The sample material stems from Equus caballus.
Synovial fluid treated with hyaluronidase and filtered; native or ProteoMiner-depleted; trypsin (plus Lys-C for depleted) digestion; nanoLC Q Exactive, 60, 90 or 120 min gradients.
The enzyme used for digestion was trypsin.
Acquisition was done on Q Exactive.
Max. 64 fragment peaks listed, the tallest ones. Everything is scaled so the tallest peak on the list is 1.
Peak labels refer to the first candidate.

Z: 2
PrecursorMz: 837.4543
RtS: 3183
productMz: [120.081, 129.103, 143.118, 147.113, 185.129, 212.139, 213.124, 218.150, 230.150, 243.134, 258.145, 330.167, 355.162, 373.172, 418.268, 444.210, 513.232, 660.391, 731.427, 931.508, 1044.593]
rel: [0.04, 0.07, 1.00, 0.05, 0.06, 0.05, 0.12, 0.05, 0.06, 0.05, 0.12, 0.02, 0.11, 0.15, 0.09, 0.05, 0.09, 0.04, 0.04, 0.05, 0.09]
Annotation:
147.113	y(1) +K
218.150	y(2) +A
418.268	y(4) +SL
660.391	y(6) +LE
731.427	y(7) +A
931.508	y(9) +EA
1044.593	y(10) +L
258.145	b(2) +(+57.02)-LS
373.172	b(3) +D
444.210	b(4) +A
129.103	y(1)-18
355.162	b(3)-18
513.232	b(5)-18
143.118	a(1)
230.150	a(2)
185.129	int AL
243.134	int LE
330.167	int LES
Top candidate: (+57.02)-LSDASVLEAALESLAK [medium, 70%]; else none of these [very low, 30%]
Measured neutral mass: 1672.894 Da